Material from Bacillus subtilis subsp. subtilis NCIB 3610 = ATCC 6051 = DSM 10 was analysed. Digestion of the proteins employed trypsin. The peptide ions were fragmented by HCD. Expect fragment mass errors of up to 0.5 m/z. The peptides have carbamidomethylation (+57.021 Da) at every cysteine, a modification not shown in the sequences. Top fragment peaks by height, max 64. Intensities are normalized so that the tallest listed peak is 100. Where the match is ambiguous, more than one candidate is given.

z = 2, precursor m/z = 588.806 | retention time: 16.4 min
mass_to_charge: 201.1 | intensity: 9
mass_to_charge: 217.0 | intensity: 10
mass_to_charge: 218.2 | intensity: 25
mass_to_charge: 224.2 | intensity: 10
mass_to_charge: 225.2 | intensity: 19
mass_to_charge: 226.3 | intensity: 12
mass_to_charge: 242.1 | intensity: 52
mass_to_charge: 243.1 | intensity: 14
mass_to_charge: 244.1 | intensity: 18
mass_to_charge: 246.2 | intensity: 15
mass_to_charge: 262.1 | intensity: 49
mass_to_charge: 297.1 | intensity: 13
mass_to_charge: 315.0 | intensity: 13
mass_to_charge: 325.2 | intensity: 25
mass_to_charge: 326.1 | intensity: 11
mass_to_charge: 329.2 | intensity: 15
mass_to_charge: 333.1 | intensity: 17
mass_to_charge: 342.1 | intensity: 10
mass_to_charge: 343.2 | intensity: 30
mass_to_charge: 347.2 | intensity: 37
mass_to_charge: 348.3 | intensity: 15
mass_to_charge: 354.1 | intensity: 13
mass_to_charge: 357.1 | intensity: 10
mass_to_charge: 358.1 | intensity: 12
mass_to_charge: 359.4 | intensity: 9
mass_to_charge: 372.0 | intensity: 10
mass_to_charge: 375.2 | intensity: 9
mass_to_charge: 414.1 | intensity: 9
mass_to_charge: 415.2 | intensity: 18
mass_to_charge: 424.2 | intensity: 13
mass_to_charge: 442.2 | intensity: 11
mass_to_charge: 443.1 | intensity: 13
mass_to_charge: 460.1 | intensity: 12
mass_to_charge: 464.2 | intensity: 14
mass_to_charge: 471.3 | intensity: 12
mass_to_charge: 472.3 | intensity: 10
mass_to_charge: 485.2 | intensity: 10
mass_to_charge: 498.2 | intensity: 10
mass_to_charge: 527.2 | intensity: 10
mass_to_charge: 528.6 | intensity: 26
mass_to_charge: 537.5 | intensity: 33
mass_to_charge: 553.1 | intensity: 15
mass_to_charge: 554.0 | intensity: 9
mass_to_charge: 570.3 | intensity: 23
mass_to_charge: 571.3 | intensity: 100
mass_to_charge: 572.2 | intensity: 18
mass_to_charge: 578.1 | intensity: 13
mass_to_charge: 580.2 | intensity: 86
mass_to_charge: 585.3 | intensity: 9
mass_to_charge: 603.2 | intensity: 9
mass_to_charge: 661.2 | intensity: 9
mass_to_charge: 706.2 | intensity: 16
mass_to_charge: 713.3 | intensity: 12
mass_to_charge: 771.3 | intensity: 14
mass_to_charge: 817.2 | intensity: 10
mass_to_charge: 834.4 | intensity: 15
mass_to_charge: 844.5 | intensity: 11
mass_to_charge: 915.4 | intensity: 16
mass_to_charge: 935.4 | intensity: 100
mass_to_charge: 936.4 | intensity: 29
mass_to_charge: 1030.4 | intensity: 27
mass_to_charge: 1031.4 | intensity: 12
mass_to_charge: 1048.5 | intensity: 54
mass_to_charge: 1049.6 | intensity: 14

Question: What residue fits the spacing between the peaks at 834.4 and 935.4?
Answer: The difference is 101.0, which corresponds to threonine (T), residue mass 101.0.

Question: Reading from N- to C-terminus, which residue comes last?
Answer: K = lysine.

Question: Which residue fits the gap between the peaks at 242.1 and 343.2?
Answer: Delta = 101.1; match: threonine (T) (residue mass 101.0).

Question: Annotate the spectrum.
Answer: 935.4 y8 | 580.2 precursor-18^2 | 1048.5 y9 | 242.1 b2 | 262.1 y2 | 343.2 b3 | 936.4 y8 M+1 | 1030.4 b9 | 325.2 b3-18 | 244.1 y2-18 | 333.1 y3 | 706.2 y6 | 915.4 b8 | 834.4 y7 | 464.2 y4 | 1049.6 y9 M+1 | 578.1 y5 | 1031.4 b9 M+1 | 713.3 b6 | 471.3 b4 | 844.5 b7 | 224.2 b2-18

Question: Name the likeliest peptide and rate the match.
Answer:
1. KLTQQNMADK (near certain, 99%)

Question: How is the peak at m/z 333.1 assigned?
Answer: The annotation at m/z 333.1 is y3, which stands for the last 3 residues (ADK), charge 1+.

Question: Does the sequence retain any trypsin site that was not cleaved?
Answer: 1, C-terminal to K1.

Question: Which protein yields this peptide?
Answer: Uncharacterized HTH-type transcriptional regulator YqaE (yqaE, P45902), residues 14 to 23.